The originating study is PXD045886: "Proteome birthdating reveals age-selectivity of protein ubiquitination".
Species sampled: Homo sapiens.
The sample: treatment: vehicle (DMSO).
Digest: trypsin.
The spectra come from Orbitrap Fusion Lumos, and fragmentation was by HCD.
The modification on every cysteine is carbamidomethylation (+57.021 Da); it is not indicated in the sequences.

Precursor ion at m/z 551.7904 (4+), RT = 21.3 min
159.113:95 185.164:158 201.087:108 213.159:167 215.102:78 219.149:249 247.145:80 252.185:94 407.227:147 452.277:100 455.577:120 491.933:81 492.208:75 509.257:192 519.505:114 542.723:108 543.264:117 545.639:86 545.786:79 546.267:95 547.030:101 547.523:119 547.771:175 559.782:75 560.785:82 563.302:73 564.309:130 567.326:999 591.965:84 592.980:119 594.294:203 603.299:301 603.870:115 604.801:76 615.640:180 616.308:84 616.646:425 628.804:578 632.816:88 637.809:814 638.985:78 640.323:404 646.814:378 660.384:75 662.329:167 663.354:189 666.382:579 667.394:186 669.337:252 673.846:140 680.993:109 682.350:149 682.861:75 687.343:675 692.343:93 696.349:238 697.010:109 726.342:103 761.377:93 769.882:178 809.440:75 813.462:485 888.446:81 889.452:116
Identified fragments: y2 +TK[+4.0251] at 252.185, y5 +DSL at 567.326, y7 +FV at 813.462, b2 +LV at 213.159, b9²⁺ at 509.257, b10²⁺ +T at 559.782, b11²⁺ +S at 603.299, b12²⁺ +S at 646.814, b13²⁺ +V at 696.349, b14²⁺ +F at 769.882, b11-H2O²⁺ at 594.294, b12-H2O²⁺ at 637.809, b13-H2O²⁺ at 687.343, a2 at 185.164, internal VD at 215.102, internal VF-CO at 219.149, internal VF at 247.145
Putative peptide: LVSNHSLHETSSVFVDSLTK[+4.0251]
Confidence in the match: probable
Modifications: a SILAC label on K20
Formula: C96H150[2H]4N26O33
Monoisotopic mass: 2203.1423 Da
Mass error: -4.4 ppm
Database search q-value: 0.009
From protein: Filamin-A (FLNA, P21333)
Species: Homo sapiens